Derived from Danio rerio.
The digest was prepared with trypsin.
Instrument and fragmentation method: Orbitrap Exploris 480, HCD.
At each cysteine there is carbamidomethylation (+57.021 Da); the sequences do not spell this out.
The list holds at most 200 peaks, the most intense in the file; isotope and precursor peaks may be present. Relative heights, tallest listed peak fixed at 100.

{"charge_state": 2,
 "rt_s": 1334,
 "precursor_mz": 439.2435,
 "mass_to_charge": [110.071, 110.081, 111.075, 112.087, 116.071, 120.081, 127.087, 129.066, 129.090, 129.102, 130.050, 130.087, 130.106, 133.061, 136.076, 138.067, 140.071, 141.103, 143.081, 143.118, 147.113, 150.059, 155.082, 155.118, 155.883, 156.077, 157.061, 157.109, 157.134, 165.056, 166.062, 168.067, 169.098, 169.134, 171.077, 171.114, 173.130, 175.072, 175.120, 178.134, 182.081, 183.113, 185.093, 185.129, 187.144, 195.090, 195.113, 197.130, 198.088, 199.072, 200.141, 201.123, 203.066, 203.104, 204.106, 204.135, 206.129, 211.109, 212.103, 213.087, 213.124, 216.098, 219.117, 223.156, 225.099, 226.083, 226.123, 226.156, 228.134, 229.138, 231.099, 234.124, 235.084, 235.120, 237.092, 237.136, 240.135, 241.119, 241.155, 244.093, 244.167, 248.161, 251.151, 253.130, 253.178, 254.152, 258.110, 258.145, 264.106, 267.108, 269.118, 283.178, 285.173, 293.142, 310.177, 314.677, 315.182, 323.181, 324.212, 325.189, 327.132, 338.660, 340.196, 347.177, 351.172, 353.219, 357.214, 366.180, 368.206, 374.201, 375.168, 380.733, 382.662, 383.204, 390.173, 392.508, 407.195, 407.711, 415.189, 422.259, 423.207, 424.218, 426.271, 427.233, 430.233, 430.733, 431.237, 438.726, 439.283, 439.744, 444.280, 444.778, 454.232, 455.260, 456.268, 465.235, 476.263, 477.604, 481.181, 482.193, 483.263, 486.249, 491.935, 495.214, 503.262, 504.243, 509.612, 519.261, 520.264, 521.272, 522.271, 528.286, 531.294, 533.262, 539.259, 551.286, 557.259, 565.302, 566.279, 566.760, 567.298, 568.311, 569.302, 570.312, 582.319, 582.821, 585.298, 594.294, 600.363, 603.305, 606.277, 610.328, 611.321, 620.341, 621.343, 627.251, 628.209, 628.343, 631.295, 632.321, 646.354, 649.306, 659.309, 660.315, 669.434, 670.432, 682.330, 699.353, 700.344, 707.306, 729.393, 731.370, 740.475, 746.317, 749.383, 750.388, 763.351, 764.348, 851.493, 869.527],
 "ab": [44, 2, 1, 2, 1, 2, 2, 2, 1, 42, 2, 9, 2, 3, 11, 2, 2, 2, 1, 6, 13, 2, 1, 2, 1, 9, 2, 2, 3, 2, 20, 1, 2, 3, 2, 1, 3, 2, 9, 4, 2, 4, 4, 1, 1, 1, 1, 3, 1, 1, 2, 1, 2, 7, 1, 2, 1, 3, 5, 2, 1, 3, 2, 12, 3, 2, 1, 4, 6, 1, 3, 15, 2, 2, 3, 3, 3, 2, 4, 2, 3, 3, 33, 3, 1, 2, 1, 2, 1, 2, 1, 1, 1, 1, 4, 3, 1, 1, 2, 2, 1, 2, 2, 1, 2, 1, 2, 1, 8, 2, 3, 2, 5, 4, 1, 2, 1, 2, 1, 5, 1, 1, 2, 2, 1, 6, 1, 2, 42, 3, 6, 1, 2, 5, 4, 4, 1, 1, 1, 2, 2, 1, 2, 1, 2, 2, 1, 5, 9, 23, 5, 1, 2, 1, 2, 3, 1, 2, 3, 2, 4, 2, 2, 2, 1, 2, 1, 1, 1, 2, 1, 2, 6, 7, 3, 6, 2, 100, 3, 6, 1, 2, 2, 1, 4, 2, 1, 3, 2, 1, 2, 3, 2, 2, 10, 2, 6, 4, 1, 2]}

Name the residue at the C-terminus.
K = lysine.

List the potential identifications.
KEVPNYK
Estimated probability: 0.95

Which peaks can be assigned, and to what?
y_1-H2O = 129.102, y_4 = 521.272, y_1 = 147.113, imm(Y) = 136.076, y_6 = 749.383, y_1-NH3 = 130.087, y_5 = 620.341, precursor-NH3++ = 430.733, y_4 M+1 = 522.271, y_2 = 310.177, b_2-H2O = 240.135, y_5 M+1 = 621.343, b_6 = 731.370, b_5-NH3 = 551.286, y_6 M+1 = 750.388, b_2-NH3 = 241.119, b_3 = 357.214, y_4-H2O = 503.262, y_4-NH3 = 504.243, b_5 = 568.311, y_1-H2O M+1 = 130.106, b_2 = 258.145, precursor-H2O++ = 430.233, precursor-NH3++ M+1 = 431.237, y_3 = 424.218, y_3-NH3 = 407.195

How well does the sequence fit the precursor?
Calculated m/z: 439.2425; error: +2.2 ppm.

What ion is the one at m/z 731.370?
The peak at m/z 731.370 is the ion b_6, which here means the first 6 residues (KEVPNY), charge 1+.